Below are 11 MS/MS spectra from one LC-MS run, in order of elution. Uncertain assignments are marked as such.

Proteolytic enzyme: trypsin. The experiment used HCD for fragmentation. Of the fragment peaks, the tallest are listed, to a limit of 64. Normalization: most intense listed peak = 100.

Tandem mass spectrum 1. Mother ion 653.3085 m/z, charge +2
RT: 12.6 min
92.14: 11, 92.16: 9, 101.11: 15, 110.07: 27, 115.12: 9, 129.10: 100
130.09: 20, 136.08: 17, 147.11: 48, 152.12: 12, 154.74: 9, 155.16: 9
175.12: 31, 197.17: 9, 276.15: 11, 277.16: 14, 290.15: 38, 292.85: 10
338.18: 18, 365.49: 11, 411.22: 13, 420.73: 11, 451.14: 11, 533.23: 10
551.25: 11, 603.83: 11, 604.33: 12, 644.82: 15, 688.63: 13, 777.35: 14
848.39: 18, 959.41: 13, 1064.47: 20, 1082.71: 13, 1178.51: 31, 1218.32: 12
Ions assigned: -
Interpretation: no reliable match

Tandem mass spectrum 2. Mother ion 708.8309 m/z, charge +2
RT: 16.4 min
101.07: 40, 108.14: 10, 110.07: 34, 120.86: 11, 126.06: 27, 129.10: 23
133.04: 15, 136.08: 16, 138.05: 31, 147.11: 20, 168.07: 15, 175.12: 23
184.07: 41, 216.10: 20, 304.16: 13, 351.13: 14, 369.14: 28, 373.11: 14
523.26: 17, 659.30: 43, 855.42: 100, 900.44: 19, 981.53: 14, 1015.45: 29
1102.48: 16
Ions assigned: y7 = 855.42; y5 = 659.30; imm. Q = 101.07; y8 = 1015.45; y1 = 175.12; y9 = 1102.48; imm. C(cam) = 133.04; y2 = 304.16
Interpretation: VSQSC(+57.02)PVPEEER (fairly high)
Mass error: +8.6 ppm
Order not fixed by the main ion series: V1-Q3, P6-V7, P8-E10

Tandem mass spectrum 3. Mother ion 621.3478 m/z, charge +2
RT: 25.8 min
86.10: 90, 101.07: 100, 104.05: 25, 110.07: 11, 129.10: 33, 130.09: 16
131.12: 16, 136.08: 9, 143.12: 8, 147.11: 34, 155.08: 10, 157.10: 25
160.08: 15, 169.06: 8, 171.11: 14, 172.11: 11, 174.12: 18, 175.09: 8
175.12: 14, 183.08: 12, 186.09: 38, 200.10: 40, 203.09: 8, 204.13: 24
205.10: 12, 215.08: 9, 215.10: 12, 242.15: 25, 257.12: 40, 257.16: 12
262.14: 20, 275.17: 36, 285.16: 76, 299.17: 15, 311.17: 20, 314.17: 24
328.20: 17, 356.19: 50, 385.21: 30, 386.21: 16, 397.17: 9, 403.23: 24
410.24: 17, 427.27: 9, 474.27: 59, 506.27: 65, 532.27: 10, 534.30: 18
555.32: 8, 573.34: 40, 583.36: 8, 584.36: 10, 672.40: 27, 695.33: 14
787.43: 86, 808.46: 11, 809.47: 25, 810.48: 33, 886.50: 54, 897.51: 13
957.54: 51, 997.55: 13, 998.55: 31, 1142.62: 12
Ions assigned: -
Interpretation: unknown

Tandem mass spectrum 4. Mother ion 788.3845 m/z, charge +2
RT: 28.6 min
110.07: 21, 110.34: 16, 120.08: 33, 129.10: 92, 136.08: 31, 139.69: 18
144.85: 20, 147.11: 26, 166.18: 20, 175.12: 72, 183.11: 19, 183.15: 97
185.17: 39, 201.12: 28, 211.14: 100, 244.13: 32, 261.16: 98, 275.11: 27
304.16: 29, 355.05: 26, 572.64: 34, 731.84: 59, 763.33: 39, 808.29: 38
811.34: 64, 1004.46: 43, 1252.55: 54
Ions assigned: b2 = 211.14; y2 = 261.16; a2 = 183.15; y1-H2O = 129.10; y6 = 811.34; y12 2+ = 731.84; y10 = 1252.55; imm. F = 120.08; y2-NH3 = 244.13; y1 = 147.11
Interpretation: IPINQQAC(+57.02)QFDNK (fairly high)
Mass error: +2.1 ppm
Order not fixed by the main ion series: N4-A7, C8-D11

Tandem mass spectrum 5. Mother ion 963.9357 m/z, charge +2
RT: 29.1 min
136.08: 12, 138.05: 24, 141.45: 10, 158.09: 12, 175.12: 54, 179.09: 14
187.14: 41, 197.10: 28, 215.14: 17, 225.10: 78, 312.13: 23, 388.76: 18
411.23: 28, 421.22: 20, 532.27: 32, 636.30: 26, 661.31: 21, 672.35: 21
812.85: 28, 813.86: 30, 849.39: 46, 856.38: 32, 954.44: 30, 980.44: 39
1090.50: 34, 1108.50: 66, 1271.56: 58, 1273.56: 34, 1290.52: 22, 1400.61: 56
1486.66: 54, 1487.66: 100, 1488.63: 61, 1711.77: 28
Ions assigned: -
Interpretation: none found
Part of the spectrum fits: TISHSQYQMSTEEIDR, charge 2, m/z 962.94; its peaks: y1 = 175.12; b2 = 215.14; y4 = 532.27; y8 = 980.44; y9 = 1108.50; y10 = 1271.56; y12 = 1486.66

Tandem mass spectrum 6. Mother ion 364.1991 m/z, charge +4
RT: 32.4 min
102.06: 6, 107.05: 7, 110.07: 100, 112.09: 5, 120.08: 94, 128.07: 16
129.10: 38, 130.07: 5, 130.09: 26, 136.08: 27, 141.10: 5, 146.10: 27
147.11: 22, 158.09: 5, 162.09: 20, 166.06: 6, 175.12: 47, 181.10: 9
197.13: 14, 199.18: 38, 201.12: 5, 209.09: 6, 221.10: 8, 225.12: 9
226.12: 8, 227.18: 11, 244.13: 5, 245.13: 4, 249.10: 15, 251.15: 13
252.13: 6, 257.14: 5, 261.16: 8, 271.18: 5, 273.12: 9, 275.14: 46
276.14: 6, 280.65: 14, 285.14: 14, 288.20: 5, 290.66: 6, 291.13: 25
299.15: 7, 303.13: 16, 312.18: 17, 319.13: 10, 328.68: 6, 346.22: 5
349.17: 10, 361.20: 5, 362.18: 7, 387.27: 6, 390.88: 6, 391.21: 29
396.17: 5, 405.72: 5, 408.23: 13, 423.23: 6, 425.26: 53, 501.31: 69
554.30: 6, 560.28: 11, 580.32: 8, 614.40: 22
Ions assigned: -
Interpretation: unassigned

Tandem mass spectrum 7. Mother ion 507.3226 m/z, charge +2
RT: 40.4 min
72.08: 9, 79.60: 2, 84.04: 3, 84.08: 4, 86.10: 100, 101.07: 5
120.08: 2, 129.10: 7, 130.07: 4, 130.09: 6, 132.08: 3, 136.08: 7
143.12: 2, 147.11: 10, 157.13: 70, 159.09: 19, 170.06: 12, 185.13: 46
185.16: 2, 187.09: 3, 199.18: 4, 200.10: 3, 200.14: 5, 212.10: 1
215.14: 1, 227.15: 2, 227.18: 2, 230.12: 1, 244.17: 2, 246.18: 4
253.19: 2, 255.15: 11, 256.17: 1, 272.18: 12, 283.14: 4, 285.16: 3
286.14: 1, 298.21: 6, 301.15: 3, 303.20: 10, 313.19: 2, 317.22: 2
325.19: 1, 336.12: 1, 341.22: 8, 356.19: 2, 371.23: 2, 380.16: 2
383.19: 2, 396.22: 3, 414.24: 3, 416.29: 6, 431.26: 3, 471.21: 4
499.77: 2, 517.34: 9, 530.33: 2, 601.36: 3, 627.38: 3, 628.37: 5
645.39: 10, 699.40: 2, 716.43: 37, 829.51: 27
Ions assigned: imm. L/I = 86.10; a2 = 157.13; b2 = 185.13; y8 = 829.51; y6 = 645.39; y1 = 147.11; imm. V = 72.08; y5 = 517.34; y1-H2O = 129.10; y1-NH3 = 130.09; y6-NH3 = 628.37; imm. Q = 101.07; imm. K-NH3 = 84.08; int(QA) = 200.10; imm. Q-NH3 = 84.04; y6-H2O = 627.38; int(ALQ) = 313.19; y7-NH3 2+ = 371.23; b3 = 256.17
Interpretation: IAALQAIVSK (medium)

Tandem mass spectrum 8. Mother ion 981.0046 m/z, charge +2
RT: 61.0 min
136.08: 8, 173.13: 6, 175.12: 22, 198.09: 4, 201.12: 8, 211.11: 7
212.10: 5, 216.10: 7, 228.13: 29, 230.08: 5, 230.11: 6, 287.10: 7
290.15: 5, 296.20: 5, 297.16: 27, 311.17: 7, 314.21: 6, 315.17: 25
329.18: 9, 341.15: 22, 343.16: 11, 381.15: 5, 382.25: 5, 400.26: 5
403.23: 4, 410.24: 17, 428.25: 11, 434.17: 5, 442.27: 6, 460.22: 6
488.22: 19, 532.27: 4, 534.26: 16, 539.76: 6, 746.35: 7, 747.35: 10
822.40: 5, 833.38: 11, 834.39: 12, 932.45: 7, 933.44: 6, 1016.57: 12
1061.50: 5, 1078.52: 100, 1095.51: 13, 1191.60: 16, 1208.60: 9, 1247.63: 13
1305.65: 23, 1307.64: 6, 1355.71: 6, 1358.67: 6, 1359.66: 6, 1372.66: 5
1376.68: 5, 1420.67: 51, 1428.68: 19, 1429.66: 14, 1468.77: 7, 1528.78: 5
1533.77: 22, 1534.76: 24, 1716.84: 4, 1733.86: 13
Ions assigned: -
Interpretation: unassigned

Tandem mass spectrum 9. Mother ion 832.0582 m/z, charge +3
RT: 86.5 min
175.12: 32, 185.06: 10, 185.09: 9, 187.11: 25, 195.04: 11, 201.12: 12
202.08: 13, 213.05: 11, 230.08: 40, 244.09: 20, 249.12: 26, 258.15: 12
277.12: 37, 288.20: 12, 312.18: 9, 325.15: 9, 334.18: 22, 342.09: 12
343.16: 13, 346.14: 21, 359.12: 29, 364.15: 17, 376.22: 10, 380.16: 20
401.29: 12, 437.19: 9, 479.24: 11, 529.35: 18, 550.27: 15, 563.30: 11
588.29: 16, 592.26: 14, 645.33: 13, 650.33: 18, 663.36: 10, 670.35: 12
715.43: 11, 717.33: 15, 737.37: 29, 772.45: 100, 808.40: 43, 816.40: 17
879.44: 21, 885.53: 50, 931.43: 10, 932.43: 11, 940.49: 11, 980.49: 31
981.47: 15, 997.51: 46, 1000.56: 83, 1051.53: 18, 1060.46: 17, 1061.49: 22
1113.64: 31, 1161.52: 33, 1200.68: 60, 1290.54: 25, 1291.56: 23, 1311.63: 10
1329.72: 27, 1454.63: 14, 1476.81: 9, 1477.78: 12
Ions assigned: -
Interpretation: unidentified
Part of the spectrum fits: SVFESLDIGWQLLR, charge 2, m/z 831.95; its peaks: y1 = 175.12; b2 = 187.11; y2 = 288.20; b3 = 334.18; y3 = 401.29; y4 = 529.35; y6 = 772.45; y7 = 885.53; y8 = 1000.56; y9 = 1113.64; y11 = 1329.72

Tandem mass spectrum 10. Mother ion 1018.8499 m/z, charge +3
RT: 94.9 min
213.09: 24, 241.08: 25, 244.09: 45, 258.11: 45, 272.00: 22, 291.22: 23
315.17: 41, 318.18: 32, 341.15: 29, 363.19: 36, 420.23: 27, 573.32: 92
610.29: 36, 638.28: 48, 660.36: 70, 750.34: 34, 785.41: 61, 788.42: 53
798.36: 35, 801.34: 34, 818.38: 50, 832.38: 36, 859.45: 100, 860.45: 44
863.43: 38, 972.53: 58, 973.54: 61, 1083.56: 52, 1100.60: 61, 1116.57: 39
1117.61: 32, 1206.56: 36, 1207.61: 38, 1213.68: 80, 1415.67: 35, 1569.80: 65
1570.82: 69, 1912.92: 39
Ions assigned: -
Interpretation: no confident match

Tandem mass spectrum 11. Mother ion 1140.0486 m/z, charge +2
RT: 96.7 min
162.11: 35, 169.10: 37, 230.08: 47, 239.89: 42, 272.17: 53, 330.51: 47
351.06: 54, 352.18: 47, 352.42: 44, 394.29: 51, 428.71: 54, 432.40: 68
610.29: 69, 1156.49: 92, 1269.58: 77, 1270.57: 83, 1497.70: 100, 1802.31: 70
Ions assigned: y10 = 1156.49; y11 = 1269.58; y5 = 610.29
Interpretation: FGGNFFINLLGTWSDNTGYR (low)